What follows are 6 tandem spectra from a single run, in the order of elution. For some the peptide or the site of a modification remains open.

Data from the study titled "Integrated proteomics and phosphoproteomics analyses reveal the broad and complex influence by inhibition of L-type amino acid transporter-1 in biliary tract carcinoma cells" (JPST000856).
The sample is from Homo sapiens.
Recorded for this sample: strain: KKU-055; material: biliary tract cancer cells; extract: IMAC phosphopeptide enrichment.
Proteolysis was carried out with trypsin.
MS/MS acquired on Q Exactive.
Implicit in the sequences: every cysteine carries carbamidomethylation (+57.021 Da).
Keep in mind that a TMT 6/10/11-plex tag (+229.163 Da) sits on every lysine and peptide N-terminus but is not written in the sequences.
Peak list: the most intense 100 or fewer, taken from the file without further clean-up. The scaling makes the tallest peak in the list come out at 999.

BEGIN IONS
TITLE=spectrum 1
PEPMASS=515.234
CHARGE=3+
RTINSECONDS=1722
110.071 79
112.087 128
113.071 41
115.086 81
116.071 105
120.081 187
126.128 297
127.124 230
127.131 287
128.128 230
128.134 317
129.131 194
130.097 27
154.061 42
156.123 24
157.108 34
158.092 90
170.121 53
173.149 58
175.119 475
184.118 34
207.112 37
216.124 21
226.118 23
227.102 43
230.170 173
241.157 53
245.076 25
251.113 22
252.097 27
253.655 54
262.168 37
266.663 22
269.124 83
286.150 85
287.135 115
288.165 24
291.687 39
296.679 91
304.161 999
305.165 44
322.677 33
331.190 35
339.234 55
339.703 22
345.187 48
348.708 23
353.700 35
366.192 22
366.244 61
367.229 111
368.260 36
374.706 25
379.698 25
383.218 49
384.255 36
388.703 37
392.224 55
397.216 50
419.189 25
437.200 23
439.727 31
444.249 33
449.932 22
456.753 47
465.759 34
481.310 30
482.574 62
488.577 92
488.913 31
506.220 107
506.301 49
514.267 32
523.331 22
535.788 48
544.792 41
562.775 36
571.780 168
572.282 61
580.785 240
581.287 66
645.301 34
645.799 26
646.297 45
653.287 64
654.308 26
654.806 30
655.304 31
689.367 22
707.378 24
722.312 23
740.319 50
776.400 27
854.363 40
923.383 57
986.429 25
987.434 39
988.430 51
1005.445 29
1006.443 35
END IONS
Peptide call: HRS[Phospho]NSFSDER
Posterior probability: 99%
Monoisotopic mass: 1542.6779 Da; Bonds covered: 9 of 9; From protein: Neuroblast differentiation-associated protein AHNAK (AHNAK, Q09666); Organism: Homo sapiens; Neutral mass: 1542.680 Da
Labelled peaks: 175.12 y1, 304.16 y2, 419.19 y3, 506.22 y4, 653.29 y5, 740.32 y6, 854.36 y7, 367.23 b1, 184.12 b1(2+), 523.33 b2, 262.17 b2(2+), 157.11 y1-H2O, 158.09 y1-NH3, 286.15 y2-H2O, 287.14 y2-NH3, 722.31 y6-H2O, 923.38 y8-H3PO4, 506.30 b2-NH3, 253.66 b2-NH3(2+), 296.68 b3-H3PO4(2+), 353.70 b4-H3PO4(2+), 397.22 b5-H3PO4(2+), 437.20 b5-H2O(2+), 571.78 b8-H3PO4(2+), 339.23 a1, 482.57 precursor-H3PO4(3+), 245.08 int. DE, 110.07 immonium H, 112.09 immonium R-NH3, 120.08 immonium F, 230.17 tag ion, 126.13 tag reporter, 127.12 tag reporter, 127.13 tag reporter, 128.13 tag reporter, 128.13 tag reporter, 129.13 tag reporter, 305.17 y2+i, 572.28 b8-H3PO4(2+)+i

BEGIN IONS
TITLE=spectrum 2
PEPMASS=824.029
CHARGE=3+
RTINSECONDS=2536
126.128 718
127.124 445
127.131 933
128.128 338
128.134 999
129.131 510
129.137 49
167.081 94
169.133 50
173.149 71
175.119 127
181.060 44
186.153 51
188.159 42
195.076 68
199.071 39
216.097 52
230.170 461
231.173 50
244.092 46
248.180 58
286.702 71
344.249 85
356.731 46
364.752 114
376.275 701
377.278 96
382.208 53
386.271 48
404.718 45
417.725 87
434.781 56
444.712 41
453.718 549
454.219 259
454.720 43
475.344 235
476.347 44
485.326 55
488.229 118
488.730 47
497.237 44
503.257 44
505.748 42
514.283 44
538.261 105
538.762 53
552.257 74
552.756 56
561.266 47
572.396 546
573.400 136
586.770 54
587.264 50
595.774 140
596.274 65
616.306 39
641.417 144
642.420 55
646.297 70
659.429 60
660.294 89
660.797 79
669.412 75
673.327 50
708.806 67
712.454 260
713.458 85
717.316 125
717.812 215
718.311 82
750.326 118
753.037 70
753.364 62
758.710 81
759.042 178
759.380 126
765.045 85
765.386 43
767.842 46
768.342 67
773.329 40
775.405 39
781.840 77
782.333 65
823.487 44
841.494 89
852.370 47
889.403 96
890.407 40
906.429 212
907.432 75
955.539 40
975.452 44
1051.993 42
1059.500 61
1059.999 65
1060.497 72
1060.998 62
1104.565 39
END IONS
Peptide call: RSCGTDS[Phospho]QSENEAS[Phospho]PVK
Posterior probability: 75%
Competing matches: RSCGTDSQS[Phospho]ENEAS[Phospho]PVK, probability 20%
From protein: AN1-type zinc finger protein 3 (ZFAND3, Q9H8U3); Organism: Homo sapiens; Neutral mass: 2469.065 Da
Labelled peaks under the best match: 376.28 y1, 475.34 y2, 572.40 y3, 286.70 y3(2+), 386.27 b1, 906.43 b6, 453.72 b6(2+), 641.42 y4-H3PO4, 712.45 y5-H3PO4, 356.73 y5-H3PO4(2+), 841.49 y6-H3PO4, 955.54 y7-H3PO4, 616.31 b3-NH3, 673.33 b4-NH3, 889.40 b6-NH3, 444.71 b6-H2O(2+), 975.45 b7-H3PO4, 488.23 b7-H3PO4(2+), 552.26 b8-H3PO4(2+), 595.77 b9-H3PO4(2+), 660.29 b10-H3PO4(2+), 717.32 b11-H3PO4(2+), 781.84 b12-H3PO4(2+), 216.10 int. QS, 244.09 int. EN, 230.17 tag ion, 126.13 tag reporter, 127.12 tag reporter, 127.13 tag reporter, 128.13 tag reporter, 128.13 tag reporter, 129.13 tag reporter, 129.14 tag reporter, 231.17 tag ion+i, 377.28 y1+i, 454.22 b6(2+)+i, 454.72 b6(2+)+2i, 476.35 y2+i, 488.73 b7-H3PO4(2+)+i, 552.76 b8-H3PO4(2+)+i, 573.40 y3+i, 596.27 b9-H3PO4(2+)+i, 642.42 y4-H3PO4+i, 660.80 b10-H3PO4(2+)+i, 713.46 y5-H3PO4+i, 717.81 b11-H3PO4(2+)+i, 718.31 b11-H3PO4(2+)+2i, 890.41 b6-NH3+i, 907.43 b6+i

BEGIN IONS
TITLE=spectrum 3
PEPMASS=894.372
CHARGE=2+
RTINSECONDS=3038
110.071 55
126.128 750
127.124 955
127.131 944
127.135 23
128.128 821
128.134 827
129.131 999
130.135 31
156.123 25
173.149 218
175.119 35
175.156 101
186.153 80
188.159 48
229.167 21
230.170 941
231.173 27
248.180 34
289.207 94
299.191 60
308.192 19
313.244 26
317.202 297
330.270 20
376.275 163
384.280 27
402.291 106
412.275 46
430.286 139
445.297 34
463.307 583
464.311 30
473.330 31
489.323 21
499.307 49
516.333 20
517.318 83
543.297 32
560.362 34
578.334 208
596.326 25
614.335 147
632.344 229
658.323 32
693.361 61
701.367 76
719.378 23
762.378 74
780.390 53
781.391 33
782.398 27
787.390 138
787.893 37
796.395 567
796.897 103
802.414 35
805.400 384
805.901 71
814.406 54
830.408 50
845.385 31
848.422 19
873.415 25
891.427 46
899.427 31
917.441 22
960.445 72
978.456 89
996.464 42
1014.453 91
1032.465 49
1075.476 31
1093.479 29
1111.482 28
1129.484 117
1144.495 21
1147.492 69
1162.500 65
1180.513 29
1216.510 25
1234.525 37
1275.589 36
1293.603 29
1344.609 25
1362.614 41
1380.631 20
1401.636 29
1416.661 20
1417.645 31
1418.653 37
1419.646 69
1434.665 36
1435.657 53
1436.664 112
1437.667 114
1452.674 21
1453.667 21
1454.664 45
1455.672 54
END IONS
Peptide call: SLSDS[Phospho]ES[Phospho]DDSK
Posterior probability: 70%
Competing matches: SLS[Phospho]DSES[Phospho]DDSK, probability 25%
From protein: Chromobox protein homolog 3 (CBX3, Q13185); Organism: Homo sapiens; Neutral mass: 1786.729 Da
Labelled peaks under the best match: 376.28 y1, 463.31 y2, 578.33 y3, 693.36 y4, 317.20 b1, 430.29 b2, 517.32 b3, 632.34 b4, 445.30 y2-H2O, 762.38 y5-H3PO4, 891.43 y6-H3PO4, 412.28 b2-H2O, 499.31 b3-H2O, 614.34 b4-H2O, 701.37 b5-H3PO4, 830.41 b6-H3PO4, 289.21 a1, 402.29 a2, 489.32 a3, 845.39 precursor-H3PO4(2+), 230.17 tag ion, 126.13 tag reporter, 127.12 tag reporter, 127.13 tag reporter, 127.14 tag reporter, 128.13 tag reporter, 128.13 tag reporter, 129.13 tag reporter, 130.14 tag reporter, 231.17 tag ion+i, 464.31 y2+i

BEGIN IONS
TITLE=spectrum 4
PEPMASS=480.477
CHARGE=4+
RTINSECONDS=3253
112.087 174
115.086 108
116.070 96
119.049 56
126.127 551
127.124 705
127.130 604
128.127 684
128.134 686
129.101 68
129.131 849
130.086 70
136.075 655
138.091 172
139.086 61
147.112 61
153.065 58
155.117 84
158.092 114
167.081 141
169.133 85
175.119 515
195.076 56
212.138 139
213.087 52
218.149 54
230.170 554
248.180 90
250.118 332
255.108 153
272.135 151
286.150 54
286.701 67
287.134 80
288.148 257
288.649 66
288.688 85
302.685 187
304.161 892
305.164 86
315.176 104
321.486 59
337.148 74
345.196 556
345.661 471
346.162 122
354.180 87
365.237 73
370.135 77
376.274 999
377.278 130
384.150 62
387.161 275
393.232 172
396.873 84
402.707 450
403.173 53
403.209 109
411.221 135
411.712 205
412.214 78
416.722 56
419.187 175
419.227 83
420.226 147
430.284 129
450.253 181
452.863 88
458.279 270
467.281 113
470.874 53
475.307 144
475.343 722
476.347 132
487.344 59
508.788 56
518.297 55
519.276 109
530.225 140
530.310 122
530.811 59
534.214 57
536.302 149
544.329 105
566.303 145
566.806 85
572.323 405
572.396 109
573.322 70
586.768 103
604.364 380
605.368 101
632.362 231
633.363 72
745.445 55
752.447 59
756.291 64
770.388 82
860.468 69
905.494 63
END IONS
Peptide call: YGS[Phospho]IIDRDDRDER
Posterior probability: 99%
Monoisotopic mass: 1917.8785 Da; Bonds covered: 8 of 12; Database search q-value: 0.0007; From protein: RNA-binding protein 5 (RBM5, P52756); Organism: Homo sapiens; Neutral mass: 1917.879 Da
Labelled peaks: 175.12 y1, 304.16 y2, 419.19 y3, 288.15 y4(2+), 345.66 y5(2+), 403.17 y6(2+), 393.23 b1, 450.25 b2, 158.09 y1-NH3, 286.15 y2-H2O, 287.13 y2-NH3, 337.15 y5-NH3(2+), 530.23 y8-NH3(2+), 586.77 y9-NH3(2+), 519.28 b3-H3PO4, 632.36 b4-H3PO4, 745.45 b5-H3PO4, 860.47 b6-H3PO4, 508.79 b7-H3PO4(2+), 566.30 b8-H3PO4(2+), 365.24 a1, 387.16 int. DRD, 112.09 immonium R-NH3, 136.08 immonium Y, 230.17 tag ion, 126.13 tag reporter, 127.12 tag reporter, 127.13 tag reporter, 128.13 tag reporter, 128.13 tag reporter, 129.13 tag reporter, 288.65 y4(2+)+i, 305.16 y2+i, 346.16 y5(2+)+i, 566.81 b8-H3PO4(2+)+i, 633.36 b4-H3PO4+i

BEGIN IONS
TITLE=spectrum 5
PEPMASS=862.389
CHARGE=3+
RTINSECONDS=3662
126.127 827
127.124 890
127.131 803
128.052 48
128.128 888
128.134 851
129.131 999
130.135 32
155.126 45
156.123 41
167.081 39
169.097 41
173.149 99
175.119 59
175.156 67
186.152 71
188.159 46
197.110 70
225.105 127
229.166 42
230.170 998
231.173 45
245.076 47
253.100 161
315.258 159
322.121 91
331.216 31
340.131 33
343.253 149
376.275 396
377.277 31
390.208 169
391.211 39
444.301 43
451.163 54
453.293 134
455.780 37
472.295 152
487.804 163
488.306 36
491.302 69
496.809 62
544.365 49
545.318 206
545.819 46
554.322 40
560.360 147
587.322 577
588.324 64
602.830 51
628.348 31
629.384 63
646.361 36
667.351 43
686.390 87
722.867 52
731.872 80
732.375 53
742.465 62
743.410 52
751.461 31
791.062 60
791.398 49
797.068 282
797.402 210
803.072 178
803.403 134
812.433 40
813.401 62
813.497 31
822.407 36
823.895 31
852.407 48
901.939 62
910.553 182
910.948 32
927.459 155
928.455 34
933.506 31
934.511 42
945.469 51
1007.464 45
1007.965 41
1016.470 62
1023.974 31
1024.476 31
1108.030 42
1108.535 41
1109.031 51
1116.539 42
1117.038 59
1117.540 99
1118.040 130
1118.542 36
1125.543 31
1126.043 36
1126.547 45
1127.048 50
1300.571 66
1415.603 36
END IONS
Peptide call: IEDVGS[Phospho]DEEDDS[Phospho]GKDK
Posterior probability: 99%
Monoisotopic mass: 2584.1439 Da; Bonds covered: 8 of 15; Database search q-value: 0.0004; Neutral mass: 2584.145 Da
Labelled peaks: 376.28 y1, 491.30 y2, 453.29 y4(2+), 343.25 b1, 472.30 b2, 587.32 b3, 686.39 b4, 743.41 b5, 487.80 y5-H3PO4(2+), 545.32 y6-H3PO4(2+), 602.83 y7-H3PO4(2+), 667.35 y8-H3PO4(2+), 731.87 y9-H3PO4(2+), 812.43 b6-H3PO4, 927.46 b7-H3PO4, 1300.57 b10-H3PO4, 1415.60 b11-H3PO4, 315.26 a1, 444.30 a2, 230.17 tag ion, 126.13 tag reporter, 127.12 tag reporter, 127.13 tag reporter, 128.13 tag reporter, 128.13 tag reporter, 129.13 tag reporter, 130.14 tag reporter, 231.17 tag ion+i, 377.28 y1+i, 488.31 y5-H3PO4(2+)+i, 545.82 y6-H3PO4(2+)+i, 588.32 b3+i, 732.38 y9-H3PO4(2+)+i, 928.46 b7-H3PO4+i

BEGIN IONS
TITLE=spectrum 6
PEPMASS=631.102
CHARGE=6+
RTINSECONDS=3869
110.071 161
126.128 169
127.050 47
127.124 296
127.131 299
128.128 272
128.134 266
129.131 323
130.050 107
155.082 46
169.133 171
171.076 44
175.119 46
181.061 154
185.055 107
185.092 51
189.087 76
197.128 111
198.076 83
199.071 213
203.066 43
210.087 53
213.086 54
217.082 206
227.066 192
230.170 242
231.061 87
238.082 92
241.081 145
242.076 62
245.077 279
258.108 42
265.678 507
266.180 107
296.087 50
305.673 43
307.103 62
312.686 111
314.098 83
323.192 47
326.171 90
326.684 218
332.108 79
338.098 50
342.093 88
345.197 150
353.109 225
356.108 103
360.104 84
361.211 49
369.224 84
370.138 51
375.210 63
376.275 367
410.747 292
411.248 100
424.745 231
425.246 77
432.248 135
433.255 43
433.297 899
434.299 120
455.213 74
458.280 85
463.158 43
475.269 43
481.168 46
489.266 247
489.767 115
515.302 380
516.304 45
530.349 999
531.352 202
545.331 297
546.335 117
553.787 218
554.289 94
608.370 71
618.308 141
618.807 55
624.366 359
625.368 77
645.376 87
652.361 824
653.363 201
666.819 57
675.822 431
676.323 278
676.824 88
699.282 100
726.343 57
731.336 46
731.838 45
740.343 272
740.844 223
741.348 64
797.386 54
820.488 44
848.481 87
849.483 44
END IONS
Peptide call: DLGHPVEEEDELES[Phospho]GDQEDEDDESEDPGK
Posterior probability: 85%
Competing matches: DLGHPVEEEDELESGDQEDEDDES[Phospho]EDPGK, probability 10%
Monoisotopic mass: 3780.5577 Da; Bonds covered: 15 of 28; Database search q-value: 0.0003; From protein: General vesicular transport factor p115 (USO1, O60763); Organism: Homo sapiens; Neutral mass: 3780.568 Da
Labelled peaks under the best match: 376.28 y1, 433.30 y2, 530.35 y3, 265.68 y3(2+), 645.38 y4, 323.19 y4(2+), 345.20 b1, 458.28 b2, 515.30 b3, 652.36 b4, 326.68 b4(2+), 375.21 b5(2+), 848.48 b6, 424.75 b6(2+), 489.27 b7(2+), 553.79 b8(2+), 618.31 b9(2+), 675.82 b10(2+), 740.34 b11(2+), 666.82 b10-H2O(2+), 731.34 b11-H2O(2+), 624.37 a4, 820.49 a6, 155.08 int. PG, 169.13 int. PV-CO, 185.09 int. DP-CO, 189.09 int. ES-CO, 197.13 int. PV, 199.07 int. ES-H2O, 203.07 int. DD-CO, 213.09 int. DP, 217.08 int. ES, 227.07 int. ED-H2O, 231.06 int. DD, 245.08 int. ED, 258.11 int. QE, 314.10 int. DES-H2O, 326.17 int. PVE, 332.11 int. DES, 342.09 int. DED-H2O, 360.10 int. DED, 455.21 int. PVEE, 699.28 int. PVEEED, 110.07 immonium H, 230.17 tag ion, 126.13 tag reporter, 127.12 tag reporter, 127.13 tag reporter, 128.13 tag reporter, 128.13 tag reporter, 129.13 tag reporter, 266.18 y3(2+)+i, 425.25 b6(2+)+i, 434.30 y2+i, 489.77 b7(2+)+i, 516.30 b3+i, 531.35 y3+i, 554.29 b8(2+)+i, 618.81 b9(2+)+i, 625.37 a4+i, 653.36 b4+i, 676.32 b10(2+)+i, 676.82 b10(2+)+2i, 731.84 b11-H2O(2+)+i, 740.84 b11(2+)+i, 741.35 b11(2+)+2i, 849.48 b6+i